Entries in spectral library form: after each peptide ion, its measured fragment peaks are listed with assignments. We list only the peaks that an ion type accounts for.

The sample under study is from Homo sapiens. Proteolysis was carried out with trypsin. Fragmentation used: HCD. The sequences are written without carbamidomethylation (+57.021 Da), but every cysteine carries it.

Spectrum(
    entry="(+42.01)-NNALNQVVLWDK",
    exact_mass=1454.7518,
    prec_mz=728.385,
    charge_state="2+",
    mass=[101.072,129.066,129.102,130.086,147.113,159.092,213.160,243.110,253.093,254.076,262.140,271.104,324.130,325.114,342.140,342.178,441.246,448.219,561.303,660.373,759.443,1001.549],
    ab=[0.167,0.307,0.666,0.326,0.571,0.240,0.187,0.467,0.697,0.835,0.870,1.000,0.348,0.339,0.776,0.427,0.261,0.894,0.854,0.471,0.225,0.273],
    assignment=["imm(Q)","a1+","y1-H2O+","y1-NH3+","y1+","imm(W)","int. VL","a2+","b2-H2O+","b2-NH3+","y2+","b2+","b3-H2O+","b3-NH3+","b3+","int. NQV","int. NQVV","y3+","y4+","y5+","y6+","y8+"]
)
Confidence in the match: 99%

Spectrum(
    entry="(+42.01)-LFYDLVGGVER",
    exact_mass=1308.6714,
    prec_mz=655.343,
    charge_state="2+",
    mass=[120.081,128.107,136.076,175.119,201.123,229.119,275.175,279.097,285.160,287.134,303.170,460.250,500.245,517.273,581.261,616.341,729.426,844.452,1007.517,1154.581],
    ab=[0.562,1.000,0.286,0.281,0.101,0.091,0.931,0.067,0.144,0.076,0.364,0.097,0.083,0.591,0.167,0.432,0.515,0.526,0.660,0.105],
    assignment=["imm(F)","a1+","imm(Y)","y1+","int. DL-CO","int. DL","a2+","int. YD","b2-H2O+","y2-NH3+","b2+","y4+","y5-NH3+","y5+","b4+","y6+","y7+","y8+","y9+","y10+"]
)
Confidence in the match: 99%

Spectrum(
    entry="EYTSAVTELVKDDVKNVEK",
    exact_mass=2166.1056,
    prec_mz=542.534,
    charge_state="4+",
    mass=[129.102,131.081,136.076,147.113,159.076,161.092,171.076,189.087,231.097,265.118,275.102,344.182,358.718,376.150,489.267,506.279,506.612,537.792,539.301,562.979,587.327,591.991,617.363,643.868,708.389,758.913,808.448,843.967,887.482,946.483,1074.579],
    ab=[0.391,0.175,0.375,0.166,0.275,0.191,0.161,0.138,0.186,0.476,0.161,0.124,0.546,0.188,0.248,0.130,0.151,0.186,0.242,0.134,0.217,0.144,0.192,0.341,0.320,1.000,0.438,0.328,0.173,0.199,0.171],
    assignment=["y1-H2O+","int. SA-CO","imm(Y)","y1+","int. SA","int. TS-CO","int. TS-H2O","int. TS","int. TE","a2+","b2-H2O+","int. TEL","y6++","b3-H2O+","y4+","y13+++","y13+++ isotope","y9++","y14+++","y15+++","y10++","y16+++","y5+","y11++","y12++","y13++","y14++","y15++","y16++","y8+","y9+"]
)
Confidence in the match: 99%

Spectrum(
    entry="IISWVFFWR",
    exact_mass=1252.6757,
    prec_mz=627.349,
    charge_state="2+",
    mass=[120.081,158.093,159.092,175.120,199.181,201.124,227.176,246.126,247.145,274.119,306.159,314.208,334.154,344.172,361.199,373.188,508.267,520.257,655.333,754.408,940.476,1027.516,1140.596],
    ab=[0.364,0.090,0.323,0.324,1.000,0.054,0.230,0.206,0.037,0.310,0.040,0.046,0.039,0.250,0.048,0.219,0.099,0.053,0.320,0.299,0.143,0.830,0.089],
    assignment=["imm(F)","y1-NH3+","imm(W)","y1+","a2+","int. IS","b2+","int. SW-CO","int. VF","int. SW","int. FW-CO","b3+","int. FW","y2-NH3+","y2+","int. SWV","y3+","int. SWVF","y4+","y5+","y6+","y7+","y8+"]
)
Confidence in the match: 90%